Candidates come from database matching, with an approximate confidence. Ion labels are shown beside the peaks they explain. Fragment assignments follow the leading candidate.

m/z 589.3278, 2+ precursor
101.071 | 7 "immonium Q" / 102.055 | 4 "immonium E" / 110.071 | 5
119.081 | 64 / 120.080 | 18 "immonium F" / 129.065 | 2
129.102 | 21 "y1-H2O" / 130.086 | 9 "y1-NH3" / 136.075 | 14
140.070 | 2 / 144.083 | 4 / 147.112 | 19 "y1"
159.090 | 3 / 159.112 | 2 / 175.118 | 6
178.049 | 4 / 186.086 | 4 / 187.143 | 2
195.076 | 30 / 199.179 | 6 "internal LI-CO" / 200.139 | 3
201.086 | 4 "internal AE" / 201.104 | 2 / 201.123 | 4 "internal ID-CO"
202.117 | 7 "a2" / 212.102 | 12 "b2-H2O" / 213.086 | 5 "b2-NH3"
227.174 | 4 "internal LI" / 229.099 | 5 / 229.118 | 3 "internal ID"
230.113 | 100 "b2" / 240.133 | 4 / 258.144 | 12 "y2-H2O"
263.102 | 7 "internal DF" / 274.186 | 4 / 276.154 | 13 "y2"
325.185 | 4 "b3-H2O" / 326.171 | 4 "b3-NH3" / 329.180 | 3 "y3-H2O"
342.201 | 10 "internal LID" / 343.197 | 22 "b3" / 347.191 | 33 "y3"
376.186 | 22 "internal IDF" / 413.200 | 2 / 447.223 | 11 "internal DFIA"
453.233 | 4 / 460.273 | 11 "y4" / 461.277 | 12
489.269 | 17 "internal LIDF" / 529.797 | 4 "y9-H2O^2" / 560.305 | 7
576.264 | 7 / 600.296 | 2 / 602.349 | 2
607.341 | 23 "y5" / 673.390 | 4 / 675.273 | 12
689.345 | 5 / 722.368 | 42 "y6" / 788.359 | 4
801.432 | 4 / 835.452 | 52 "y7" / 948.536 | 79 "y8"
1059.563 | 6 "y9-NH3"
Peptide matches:
#1 TQLIDFIAEK, 0.99
Modifications: none
Chemical formula: C54H88N12O17
Theoretical neutral mass: 1176.6390 Da
Matched intensity: 73%
From protein: DNA-binding protein HU-alpha (hupA, Q9KV83)
Location: 4-13
Neutral mass: 1176.641 Da
Order not shown by the fragments: T1-Q2

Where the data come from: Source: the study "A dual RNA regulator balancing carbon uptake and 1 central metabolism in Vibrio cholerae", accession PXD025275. Material from Vibrio cholerae O1 biovar El Tor str. N16961 was analysed. The sample: material: cell lysate immunoprecipitate; genotype: wild type with SPA-tagged vcdP over-expression plasmid; treatment: anti-FLAG pull-down; medium: LB; time: mid-log phase. Proteins were proteolysed with trypsin. How were the spectra acquired? On Q Exactive Plus, using HCD.